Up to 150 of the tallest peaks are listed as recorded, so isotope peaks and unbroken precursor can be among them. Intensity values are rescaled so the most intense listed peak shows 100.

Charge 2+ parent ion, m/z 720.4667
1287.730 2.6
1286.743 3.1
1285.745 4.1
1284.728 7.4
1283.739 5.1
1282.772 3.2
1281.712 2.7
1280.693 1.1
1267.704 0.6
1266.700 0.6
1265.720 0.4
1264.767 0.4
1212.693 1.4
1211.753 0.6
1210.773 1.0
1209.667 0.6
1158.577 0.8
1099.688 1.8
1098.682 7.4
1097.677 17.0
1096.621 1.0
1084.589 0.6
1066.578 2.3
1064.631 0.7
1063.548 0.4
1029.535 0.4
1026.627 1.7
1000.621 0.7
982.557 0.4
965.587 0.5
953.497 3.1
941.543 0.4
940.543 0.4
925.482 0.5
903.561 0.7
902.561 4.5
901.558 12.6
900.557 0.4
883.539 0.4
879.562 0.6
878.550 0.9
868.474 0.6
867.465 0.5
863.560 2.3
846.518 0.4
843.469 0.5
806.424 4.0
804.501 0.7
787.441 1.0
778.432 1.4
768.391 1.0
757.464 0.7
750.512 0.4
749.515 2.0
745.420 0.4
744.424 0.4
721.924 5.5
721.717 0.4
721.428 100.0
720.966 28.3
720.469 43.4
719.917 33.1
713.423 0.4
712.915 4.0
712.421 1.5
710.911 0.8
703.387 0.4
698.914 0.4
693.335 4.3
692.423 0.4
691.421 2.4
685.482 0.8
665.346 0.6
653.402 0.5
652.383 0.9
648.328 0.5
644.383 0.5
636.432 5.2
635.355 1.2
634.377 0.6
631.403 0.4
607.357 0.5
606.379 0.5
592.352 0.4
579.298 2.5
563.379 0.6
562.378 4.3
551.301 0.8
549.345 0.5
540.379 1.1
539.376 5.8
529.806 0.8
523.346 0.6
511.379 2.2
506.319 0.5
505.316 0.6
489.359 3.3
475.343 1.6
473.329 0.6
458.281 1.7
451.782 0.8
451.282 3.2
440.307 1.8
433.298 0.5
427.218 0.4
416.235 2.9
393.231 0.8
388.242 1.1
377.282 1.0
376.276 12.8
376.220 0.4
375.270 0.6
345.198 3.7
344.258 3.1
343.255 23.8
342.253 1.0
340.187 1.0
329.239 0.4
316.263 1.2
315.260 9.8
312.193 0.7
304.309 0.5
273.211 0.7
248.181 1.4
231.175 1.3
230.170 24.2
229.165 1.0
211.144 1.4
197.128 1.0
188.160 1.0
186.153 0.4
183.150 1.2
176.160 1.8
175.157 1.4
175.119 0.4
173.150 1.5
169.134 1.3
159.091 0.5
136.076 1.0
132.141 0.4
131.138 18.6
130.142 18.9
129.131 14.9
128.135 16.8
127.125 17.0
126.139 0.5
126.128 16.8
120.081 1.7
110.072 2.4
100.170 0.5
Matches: {"[+229.1629]-LPVPLESVK[+229.1629]": 0.99}
Modifications: a TMT 6/10/11-plex tag on the N-terminus and a TMT 6/10/11-plex tag on K9
Chemical formula: C62[13C]8H120N12[15N]2O17
Calculated mass: 1438.9165 Da
Precursor error: +1.6 ppm
Matched intensity: 57%
Backbone bonds with an ion: 8 of 8
Observed mass: 1438.919 Da
Peak labels: reporter 126.128; reporter 127.125; reporter 128.135; reporter 129.131; reporter 130.142; reporter 131.138; reporter iso1 132.141; int PV-CO 169.134; int PL-CO 183.150; int PV 197.128; int PL 211.144; tag ion 230.170; tag ion iso1 231.175; a1 315.260; a1 iso1 316.263; int PLE 340.187; b1 343.255; b1 iso1 344.258; y1 376.276; y1 iso1 377.282; int PLES 427.218; b2 440.307; y6^2 451.282; y6^2 iso1 451.782; y2 475.343; a3 511.379; b3 539.376; b3 iso1 540.379; y8^2 549.345; y3 562.378; y3 iso1 563.379; b4 636.432; y4 691.421; y4 iso1 692.423; precursor^2 720.469; precursor^2 iso1 720.966; b5 749.515; b5 iso1 750.512; y5 804.501; b6 878.550; b6 iso1 879.562; y6-H2O 883.539; y6 901.558; y6 iso1 902.561; y6 iso2 903.561; b7 965.587; y7 1000.621; y8 1097.677; y8 iso1 1098.682; y8 iso2 1099.688
Likely also present: [+229.1629]-DAYNIFLK[+229.1629], 2+, precursor 721.43. Ions: b2 416.235; y2 489.359; b3 579.298; b5 806.424; y5 863.560; b6 953.497; b7 1066.578

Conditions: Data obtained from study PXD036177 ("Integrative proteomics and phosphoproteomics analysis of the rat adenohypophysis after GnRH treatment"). Sample origin: Rattus norvegicus. The sample: material: adenohypophysis; multiplexed conditions: negative control and GnRH (gonadorelin) treated. Proteolysis: trypsin. The spectra come from Q Exactive HF, and fragmentation was by HCD.